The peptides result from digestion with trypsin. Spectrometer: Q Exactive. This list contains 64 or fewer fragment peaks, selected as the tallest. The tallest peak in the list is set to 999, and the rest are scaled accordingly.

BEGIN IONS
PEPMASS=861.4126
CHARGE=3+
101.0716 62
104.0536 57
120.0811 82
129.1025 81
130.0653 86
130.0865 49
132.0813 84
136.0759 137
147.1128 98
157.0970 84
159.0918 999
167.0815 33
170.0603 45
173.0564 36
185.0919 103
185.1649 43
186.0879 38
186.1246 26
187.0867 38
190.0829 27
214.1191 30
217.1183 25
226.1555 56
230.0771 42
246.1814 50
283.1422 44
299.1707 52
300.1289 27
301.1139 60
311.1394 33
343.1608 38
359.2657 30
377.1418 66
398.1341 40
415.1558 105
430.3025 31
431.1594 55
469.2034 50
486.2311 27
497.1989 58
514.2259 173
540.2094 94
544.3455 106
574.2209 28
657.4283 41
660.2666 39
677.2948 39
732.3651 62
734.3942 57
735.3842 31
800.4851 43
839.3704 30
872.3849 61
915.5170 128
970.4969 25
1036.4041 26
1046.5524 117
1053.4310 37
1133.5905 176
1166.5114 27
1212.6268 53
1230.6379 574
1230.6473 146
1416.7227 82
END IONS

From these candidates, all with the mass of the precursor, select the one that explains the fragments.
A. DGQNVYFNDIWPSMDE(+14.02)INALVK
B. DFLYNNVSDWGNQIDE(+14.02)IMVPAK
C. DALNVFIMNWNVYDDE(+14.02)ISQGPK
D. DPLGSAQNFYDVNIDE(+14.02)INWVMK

Option A. The b and y ion matches total 19 for A, 1 for B, 1 for C and 1 for D.

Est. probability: 0.90
Fragment ions: 147.11 [y1]; 246.18 [y2]; 359.27 [y3]; 430.30 [y4]; 544.35 [y5]; 657.43 [y6]; 800.49 [y7]; 915.52 [y8]; 1046.55 [y9]; 1133.59 [y10]; 1230.64 [y11]; 1416.72 [y12]; 173.06 [b2]; 301.11 [b3]; 415.16 [b4]; 514.23 [b5]; 677.29 [b6]; 1053.43 [b9]; 1166.51 [b10]; 129.10 [y1-H2O]; 130.09 [y1-NH3]; 1212.63 [y11-H2O]; 398.13 [b4-NH3]; 497.20 [b5-NH3]; 660.27 [b6-NH3]; 1036.40 [b9-NH3]; 486.23 [a5]; 157.10 [int(PS-CO)]; 167.08 [int(PS-H2O)]; 185.09 [int(PS)]; 186.09 [int(GQ)]; 186.12 [int(NV-CO)]; 214.12 [int(NV)]; 230.08 [int(ND)]; 283.14 [int(YF-CO)]; 299.17 [int(INA)]; 300.13 [int(GQN)]; 311.14 [int(YF)]; 343.16 [int(NDI)]; 431.16 [int(PSMD)]; 540.21 [int(YFND)]; 574.22 [int(PSMDE(+14.02))]; 101.07 [imm Q]; 104.05 [imm M]; 120.08 [imm F]; 136.08 [imm Y]; 159.09 [imm W]